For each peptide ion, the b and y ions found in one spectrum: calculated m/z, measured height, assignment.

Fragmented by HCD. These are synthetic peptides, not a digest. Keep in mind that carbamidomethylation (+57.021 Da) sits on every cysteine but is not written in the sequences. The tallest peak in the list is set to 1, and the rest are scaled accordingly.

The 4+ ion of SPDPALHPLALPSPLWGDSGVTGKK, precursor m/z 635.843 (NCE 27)
147.113=0.054 <y1>
185.092=0.406 <b2>
300.119=0.487 <b3>
332.229=0.027 <y3>
338.703=0.081 <y7++>
359.680=0.081 <b7++>
424.727=0.081 <y9++>
433.277=0.081 <y4>
464.748=0.054 <b9++>
476.921=0.027 <y14+++>
500.267=0.135 <b10++>
517.767=0.541 <y10++>
556.809=0.216 <b11++>
581.293=0.081 <b6>
589.367=0.108 <y6>
605.335=0.135 <b12++>
608.340=0.351 <y18+++>
622.835=0.378 <y12++>
648.851=0.567 <b13++>
654.027=0.027 <y19+++>
676.399=0.162 <y7>
697.377=0.135 <b14++>
714.878=0.406 <y14++>
718.352=0.189 <b7>
747.751=1.000 <y22+++>
753.919=0.351 <b15++>
771.420=0.054 <y15++>
786.094=0.541 <y23+++>
791.426=0.189 <y8>
806.938=0.135 <y16++>
818.444=0.054 <y24+++>
848.447=0.838 <y9>
912.007=0.216 <y18++>
980.536=0.054 <y19++>
999.526=0.054 <b10>
1034.526=0.541 <y10>
1112.610=0.189 <b11>
1147.611=0.054 <y11>
1244.663=0.054 <y12>

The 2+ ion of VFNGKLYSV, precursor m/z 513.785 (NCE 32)
118.086=0.250 <y1>
205.118=0.460 <y2>
247.144=0.560 <b2>
361.187=0.060 <b3>
368.182=0.040 <y3>
418.208=0.060 <b4>
464.250=0.030 <y8++>
481.266=0.020 <y4>
546.303=0.040 <b5>
609.361=0.120 <y5>
659.388=0.110 <b6>
666.382=0.440 <y6>
780.425=1.000 <y7>
822.451=0.100 <b7>
909.483=0.130 <b8>
927.493=0.320 <y8>

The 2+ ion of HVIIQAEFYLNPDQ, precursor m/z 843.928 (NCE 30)
147.076=0.310 <y1>
237.135=0.120 <b2>
262.103=0.210 <y2>
350.219=0.090 <b3>
359.156=1.000 <y3>
396.224=0.030 <b7++>
463.303=0.090 <b4>
469.758=0.030 <b8++>
473.199=0.160 <y4>
551.290=0.020 <b9++>
591.361=0.110 <b5>
662.398=0.110 <b6>
791.441=0.200 <b7>
938.509=0.260 <b8>
1101.573=0.250 <b9>
1214.657=0.170 <b10>
1328.700=0.190 <b11>

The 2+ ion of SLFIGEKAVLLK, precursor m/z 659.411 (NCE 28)
147.113=0.340 <y1>
201.123=0.420 <b2>
260.197=0.190 <y2>
348.192=0.640 <b3>
373.281=0.130 <y3>
429.276=0.050 <y8++>
461.276=0.050 <b4>
472.349=0.040 <y4>
485.818=0.260 <y9++>
543.386=0.060 <y5>
559.353=0.790 <y10++>
615.895=0.080 <y11++>
647.340=0.040 <b6>
671.481=0.120 <y6>
800.524=0.100 <y7>
846.472=0.090 <b8>
857.545=1.000 <y8>
945.540=0.230 <b9>
970.630=0.480 <y9>
1058.625=0.250 <b10>
1117.698=0.370 <y10>
1171.708=0.100 <b11>

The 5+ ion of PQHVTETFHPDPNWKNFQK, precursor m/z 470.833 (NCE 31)
147.113=0.320 <y1>
182.092=0.110 <b3++>
226.119=0.240 <b2>
231.627=0.070 <b4++>
275.171=0.120 <y2>
282.150=0.150 <b5++>
332.692=0.050 <y5++>
346.672=0.090 <b6++>
359.842=0.030 <b9+++>
363.178=1.000 <b3>
397.196=0.130 <b7++>
422.240=0.170 <y3>
425.216=0.220 <y10+++>
425.732=0.050 <y6++>
430.535=0.230 <b11+++>
462.246=0.200 <b4>
470.902=0.020 <y11+++>
482.754=0.060 <y7++>
500.900=0.020 <b13+++>
531.280=0.950 <y8++>
536.283=0.530 <y4>
539.259=0.080 <b9++>
553.607=0.020 <y13+++>
563.294=0.040 <b5>
588.793=0.110 <y9++>
630.304=0.090 <y15+++>
637.320=0.200 <y10++>
645.299=0.230 <b11++>
664.378=0.210 <y5>
692.336=0.080 <b6>
693.826=0.080 <b12++>
705.849=0.060 <y11++>
750.847=0.120 <b13++>
793.384=0.170 <b7>
829.907=0.090 <y13++>
843.887=0.050 <b14++>
850.457=0.140 <y6>
894.429=0.020 <y14++>
940.452=0.130 <b8>
964.500=0.080 <y7>
1061.553=0.120 <y8>
1077.511=0.060 <b9>
1273.632=0.010 <y10>

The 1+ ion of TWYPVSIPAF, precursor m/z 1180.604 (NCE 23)
288.134=0.031 <b2>
334.176=0.113 <y3>
447.260=0.041 <y4>
451.198=0.093 <b3>
534.292=0.010 <y5>
548.250=0.031 <b4>
647.319=0.134 <b5>
730.413=0.381 <y7>
734.351=0.124 <b6>
847.435=1.000 <b7>
893.477=0.124 <y8>
944.488=0.010 <b8>
1015.525=0.031 <b9>

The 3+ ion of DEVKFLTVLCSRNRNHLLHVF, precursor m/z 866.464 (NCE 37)
166.086=0.090 <y1>
245.077=1.000 <b2>
265.155=0.060 <y2>
344.145=0.100 <b3>
402.214=0.150 <y3>
472.240=0.050 <b4>
515.298=0.060 <y4>
619.309=0.130 <b5>
696.884=0.040 <y11++>
732.393=0.050 <b6>
765.441=0.040 <y6>
776.899=0.030 <y12++>
833.440=0.060 <b7>
859.954=0.050 <b14++>
882.976=0.060 <y14++>
932.509=0.070 <b8>
933.499=0.330 <y15++>
990.041=0.640 <y16++>
1063.576=0.830 <y17++>
1127.623=0.340 <y18++>

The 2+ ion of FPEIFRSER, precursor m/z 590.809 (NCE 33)
175.119=0.840 <y1>
245.128=0.140 <b2>
304.162=0.140 <y2>
374.171=0.190 <b3>
391.194=0.130 <y3>
404.227=0.320 <y6++>
468.749=0.120 <y7++>
487.255=0.180 <b4>
517.275=1.000 <y8++>
547.295=0.050 <y4>
694.363=0.100 <y5>
790.425=0.360 <b6>
807.447=0.070 <y6>
877.457=0.160 <b7>
936.490=0.090 <y7>
1006.499=0.400 <b8>
1033.542=0.050 <y8>

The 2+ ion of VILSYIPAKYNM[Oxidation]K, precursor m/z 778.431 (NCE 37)
147.113=0.035 <y1>
213.160=1.000 <b2>
294.148=0.070 <y2>
326.244=0.174 <b3>
408.191=0.151 <y3>
413.276=0.116 <b4>
434.223=0.116 <y7++>
571.254=0.221 <y4>
576.339=0.058 <b5>
615.813=0.012 <y10++>
699.349=0.140 <y5>
770.387=0.070 <y6>
867.439=0.988 <y7>
980.523=0.151 <y8>
1143.587=0.047 <y9>
1230.619=0.081 <y10>
1343.703=0.047 <y11>

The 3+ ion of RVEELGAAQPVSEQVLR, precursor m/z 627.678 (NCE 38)
175.119=0.120 <y1>
288.203=0.040 <y2>
342.687=0.040 <b6++>
378.206=0.030 <b7++>
385.219=0.040 <b3>
387.271=0.030 <y3>
464.267=0.050 <y8++>
514.262=0.170 <b4>
515.330=0.110 <y4>
627.346=0.080 <b5>
644.373=0.070 <y5>
684.367=0.470 <b6>
731.405=0.490 <y6>
755.405=0.570 <b7>
826.442=0.280 <b8>
830.473=0.180 <y7>
927.526=1.000 <y8>
954.500=0.230 <b9>
1055.584=0.030 <y9>

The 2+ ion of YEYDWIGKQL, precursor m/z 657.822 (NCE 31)
132.102=0.100 <y1>
260.160=0.240 <y2>
293.113=1.000 <b2>
388.255=0.130 <y3>
445.277=0.590 <y4>
456.177=0.060 <b3>
558.361=0.230 <y5>
571.203=0.150 <b4>
744.440=0.190 <y6>
757.283=0.110 <b5>
859.467=0.150 <y7>
870.367=0.030 <b6>
1022.531=0.270 <y8>
1151.573=0.060 <y9>
1183.542=0.030 <b9>

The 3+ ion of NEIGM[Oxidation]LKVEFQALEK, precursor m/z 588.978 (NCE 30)
147.113=0.240 <y1>
244.093=0.520 <b2>
276.155=0.130 <y2>
357.177=0.130 <b3>
389.239=0.040 <y3>
460.277=0.110 <y4>
546.308=0.110 <y9++>
588.335=0.600 <y5>
602.850=0.060 <y10++>
676.368=0.050 <y11++>
704.879=1.000 <y12++>
735.404=0.160 <y6>
761.421=0.930 <y13++>
825.942=0.150 <y14++>
864.446=0.170 <y7>
963.515=0.280 <y8>

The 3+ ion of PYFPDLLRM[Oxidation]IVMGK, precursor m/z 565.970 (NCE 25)
204.134=0.032 <y2>
261.123=0.355 <b2>
335.175=0.032 <y3>
408.192=0.129 <b3>
538.820=0.129 <y9++>
620.271=0.032 <b5>
631.834=0.032 <b10++>
644.859=0.613 <y11++>
718.394=1.000 <y12++>
799.925=0.452 <y13++>